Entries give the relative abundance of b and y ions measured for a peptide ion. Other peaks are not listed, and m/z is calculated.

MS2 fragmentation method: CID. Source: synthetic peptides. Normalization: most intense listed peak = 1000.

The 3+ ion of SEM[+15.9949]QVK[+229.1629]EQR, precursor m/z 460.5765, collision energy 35
175.119: 30 "y1"
217.082: 90 "b2"
303.178: 120 "y2"
364.117: 30 "b3"
395.243: 420 "y4 2+"
432.220: 120 "y3"
444.777: 160 "y5 2+"
474.755: 60 "b6 2+"
492.176: 30 "b4"
508.806: 340 "y6 2+"
539.276: 70 "b7 2+"
582.324: 1000 "y7 2+"
591.244: 50 "b5"
603.305: 40 "b8 2+"
646.845: 20 "y8 2+"

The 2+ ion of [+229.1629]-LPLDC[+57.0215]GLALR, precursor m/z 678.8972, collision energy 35
343.254: 390 "b1"
507.774: 20 "y9 2+"
529.346: 20 "y5"
553.391: 20 "b3"
668.418: 510 "b4"
689.376: 550 "y6"
804.403: 40 "y7"
828.449: 20 "b5"
885.470: 60 "b6"
917.487: 20 "y8"
998.554: 50 "b7"
1014.540: 1000 "y9"
1069.591: 70 "b8"
1182.675: 70 "b9"

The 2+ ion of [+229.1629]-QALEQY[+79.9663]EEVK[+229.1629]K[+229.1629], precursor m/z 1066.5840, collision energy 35
358.229: 430 "b1"
376.276: 640 "y1"
429.266: 630 "b2"
542.350: 820 "b3"
667.362: 50 "y6 2+"
671.393: 1000 "b4"
731.391: 50 "y7 2+"
733.534: 950 "y2"
799.451: 650 "b5"
832.602: 830 "y3"
852.455: 200 "y9 2+"
878.950: 670 "b10 2+"
887.973: 640 "y10 2+"
961.645: 520 "y4"
1042.481: 280 "b6"
1090.687: 350 "y5"
1171.523: 410 "b7"
1300.566: 640 "b8"
1333.717: 320 "y6"
1399.634: 660 "b9"
1461.776: 120 "y7"
1590.818: 30 "y8"
1703.902: 320 "y9"
1756.892: 580 "b10"
1774.939: 340 "y10"

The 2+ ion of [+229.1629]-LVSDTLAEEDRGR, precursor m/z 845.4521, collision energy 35
343.254: 135 "b1"
388.242: 382 "y3"
442.323: 112 "b2"
473.241: 34 "y8 2+"
503.268: 45 "y4"
523.765: 34 "y9 2+"
529.355: 79 "b3"
624.794: 22 "y11 2+"
632.311: 90 "y5"
644.382: 1000 "b4"
674.329: 56 "y12 2+"
729.885: 56 "b11 2+"
745.429: 56 "b5"
758.396: 438 "b12 2+"
761.354: 34 "y6"
832.391: 34 "y7"
858.513: 45 "b6"
929.551: 79 "b7"
945.475: 22 "y8"
1046.522: 517 "y9"
1058.593: 214 "b8"
1161.549: 45 "y10"
1187.636: 214 "b9"
1248.582: 34 "y11"
1302.663: 573 "b10"
1347.650: 34 "y12"
1458.764: 22 "b11"
1515.785: 101 "b12"

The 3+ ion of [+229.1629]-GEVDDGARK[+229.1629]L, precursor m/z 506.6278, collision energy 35
387.263: 1000 "y5 2+"
416.234: 60 "b2"
444.777: 670 "y6 2+"
489.360: 90 "y2"
515.303: 40 "b3"
551.825: 40 "y8 2+"
616.346: 20 "y9 2+"
630.330: 470 "b4"
645.461: 20 "y3"
745.357: 420 "b5"
802.378: 10 "b6"

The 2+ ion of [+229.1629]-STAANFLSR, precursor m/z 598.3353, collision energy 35
175.119: 150 "y1"
262.151: 90 "y2"
317.202: 250 "b1"
318.677: 40 "y5 2+"
375.235: 100 "y3"
418.250: 200 "b2"
489.287: 350 "b3"
522.303: 110 "y4"
560.324: 340 "b4"
636.346: 90 "y5"
674.367: 1000 "b5"
707.383: 210 "y6"
778.421: 310 "y7"
821.435: 900 "b6"
879.468: 540 "y8"
934.520: 650 "b7"
1021.552: 560 "b8"

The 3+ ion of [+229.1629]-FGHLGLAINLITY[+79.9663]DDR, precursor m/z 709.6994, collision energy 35
286.163: 40 "b3 2+"
290.146: 70 "y2"
324.605: 10 "y4 2+"
342.705: 50 "b4 2+"
371.216: 350 "b5 2+"
375.129: 30 "y5 2+"
377.239: 120 "b1"
405.173: 60 "y3"
427.758: 470 "b6 2+"
431.671: 30 "y6 2+"
434.260: 60 "b2"
463.276: 950 "b7 2+"
488.213: 40 "y7 2+"
519.819: 410 "b8 2+"
545.234: 50 "y8 2+"
571.319: 200 "b3"
576.840: 1000 "b9 2+"
601.776: 40 "y9 2+"
633.382: 990 "b10 2+"
637.295: 100 "y10 2+"
648.203: 260 "y4"
684.403: 180 "b4"
689.924: 320 "b11 2+"
693.837: 140 "y11 2+"
722.348: 10 "y12 2+"
740.448: 170 "b12 2+"
741.424: 90 "b5"
749.250: 580 "y5"
778.890: 40 "y13 2+"
847.419: 20 "y14 2+"
854.509: 100 "b6"
861.963: 40 "b13 2+"
862.334: 760 "y6"
875.930: 60 "y15 2+"
919.476: 260 "b14 2+"
925.546: 100 "b7"
975.418: 240 "y7"
976.990: 130 "b15 2+"
1038.630: 60 "b8"
1089.461: 390 "y8"
1152.673: 20 "b9"
1202.545: 140 "y9"
1265.757: 20 "b10"
1273.582: 80 "y10"
1386.667: 10 "y11"
1443.688: 10 "y12"

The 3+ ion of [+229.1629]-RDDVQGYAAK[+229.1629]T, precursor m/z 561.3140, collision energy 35
193.639: 52 "b1 2+"
251.153: 117 "b2 2+"
308.666: 1000 "b3 2+"
310.202: 39 "y4 2+"
358.200: 39 "b4 2+"
386.271: 26 "b1"
420.245: 13 "y6 2+"
422.230: 260 "b5 2+"
450.740: 312 "b6 2+"
477.323: 234 "y2"
484.274: 13 "y7 2+"
501.298: 65 "b2"
532.272: 662 "b7 2+"
533.808: 65 "y8 2+"
548.361: 519 "y3"
567.791: 195 "b8 2+"
603.309: 260 "b9 2+"
616.325: 65 "b3"
619.398: 429 "y4"
648.835: 52 "y10 2+"
715.394: 39 "b4"
781.938: 26 "b10 2+"
782.461: 104 "y5"
839.482: 208 "y6"
843.452: 52 "b5"
900.474: 78 "b6"
967.541: 26 "y7"
1063.537: 26 "b7"
1066.609: 208 "y8"
1134.574: 13 "b8"
1181.636: 26 "y9"